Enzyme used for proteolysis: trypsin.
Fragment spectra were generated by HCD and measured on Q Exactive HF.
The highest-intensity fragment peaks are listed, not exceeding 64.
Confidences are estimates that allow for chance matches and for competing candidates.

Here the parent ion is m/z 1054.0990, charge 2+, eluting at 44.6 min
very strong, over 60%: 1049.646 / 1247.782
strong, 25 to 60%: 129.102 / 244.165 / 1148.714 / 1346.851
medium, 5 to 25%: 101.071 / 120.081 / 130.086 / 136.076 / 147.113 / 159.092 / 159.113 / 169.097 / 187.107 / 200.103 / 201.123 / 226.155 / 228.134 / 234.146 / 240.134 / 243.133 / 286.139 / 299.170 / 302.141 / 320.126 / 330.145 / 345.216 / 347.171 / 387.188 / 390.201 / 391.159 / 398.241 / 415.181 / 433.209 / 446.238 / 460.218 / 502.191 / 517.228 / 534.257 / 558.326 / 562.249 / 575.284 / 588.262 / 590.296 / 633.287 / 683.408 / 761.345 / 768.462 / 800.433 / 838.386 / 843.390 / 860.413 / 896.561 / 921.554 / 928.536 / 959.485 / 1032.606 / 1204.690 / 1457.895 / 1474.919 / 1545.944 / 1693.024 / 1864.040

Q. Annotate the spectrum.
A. y1 147.113, y2 244.165, y3 345.216, y7 683.408, y10 1049.646, y11 1148.714, y12 1247.782, y13 1346.851, y14 1474.919, y15 1545.944, y16 1693.024, b3 286.139, b4 415.181, b5 562.249, b6 633.287, b7 761.345, b8 860.413, b9 959.485, b18 1864.040, y1-H2O 129.102, y1-NH3 130.086, y2-H2O 226.155, y4-H2O 398.241, y14-NH3 1457.895, b8-NH3 843.390, a4 387.188, a5 534.257, AQ internal 200.103, QV internal 228.134, IE internal 243.133, AQV internal 299.170, FAQ internal 347.171, IEF internal 390.201, FAQV internal 446.238, immonium Q 101.071, immonium F 120.081

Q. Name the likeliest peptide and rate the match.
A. GDIEFAQVVVPLRPGLATPK 99%

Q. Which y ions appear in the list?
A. y1, y2, y3, y7, y10, y11, y12, y13, y14, y15 and y16.

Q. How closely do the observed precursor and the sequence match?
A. Theoretical m/z 1054.0991; mass error -0.1 ppm.

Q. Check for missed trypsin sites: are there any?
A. Missed cleavages: none.